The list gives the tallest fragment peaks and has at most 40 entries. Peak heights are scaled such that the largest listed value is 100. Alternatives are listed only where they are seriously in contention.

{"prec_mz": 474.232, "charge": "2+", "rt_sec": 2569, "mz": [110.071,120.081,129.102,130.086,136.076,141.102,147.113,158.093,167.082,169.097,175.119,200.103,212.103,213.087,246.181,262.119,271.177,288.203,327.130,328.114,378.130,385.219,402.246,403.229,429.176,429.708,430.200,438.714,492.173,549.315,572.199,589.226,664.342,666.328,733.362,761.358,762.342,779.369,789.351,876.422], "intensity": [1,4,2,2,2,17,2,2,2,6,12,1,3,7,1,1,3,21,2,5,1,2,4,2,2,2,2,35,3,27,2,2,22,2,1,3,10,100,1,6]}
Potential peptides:
1. APN(deam)DFNLR (99%)
Calculated mass: 946.4508 Da; Explained intensity: 91%; Bonds covered: 7 of 7; From protein: Glycogen phosphorylase, liver form (PYGL, P06737); Residues: 249-256; Taxon: Homo sapiens; Neutral mass: 946.449 Da; Stretches of unproven order: none
Peaks accounted for: 779.369: y(6), 438.714: y(7)++, 549.315: y(4), 664.342: y(5), 288.203: y(2), 141.102: a(2), 175.119: y(1), 762.342: y(6)-NH3, 213.087: PN(deam) internal, 876.422: y(7), 169.097: b(2), 328.114: PN(deam)D internal, 402.246: y(3), 120.081: imm F, 761.358: y(6)-H2O, 271.177: y(2)-NH3, 492.173: N(deam)DFN internal, 589.226: PN(deam)DFN internal, 158.093: y(1)-NH3, 430.200: y(7)-NH3++, 385.219: y(3)-NH3, 429.708: y(7)-H2O++, 262.119: FN internal, 378.130: N(deam)DF internal

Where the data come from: The origin of the sample is Homo sapiens. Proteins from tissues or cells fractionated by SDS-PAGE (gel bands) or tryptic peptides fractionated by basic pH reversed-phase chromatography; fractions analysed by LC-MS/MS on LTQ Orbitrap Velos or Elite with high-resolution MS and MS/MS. Sample details: clinical group: histologically normal; time: adult; material: retina; extract: SDS-PAGE gel protein fractionation; method: gel fractionation, LTQ Orbitrap Elite; fraction: 07. The peptides come from proteins digested with trypsin. Fragmentation was done with HCD.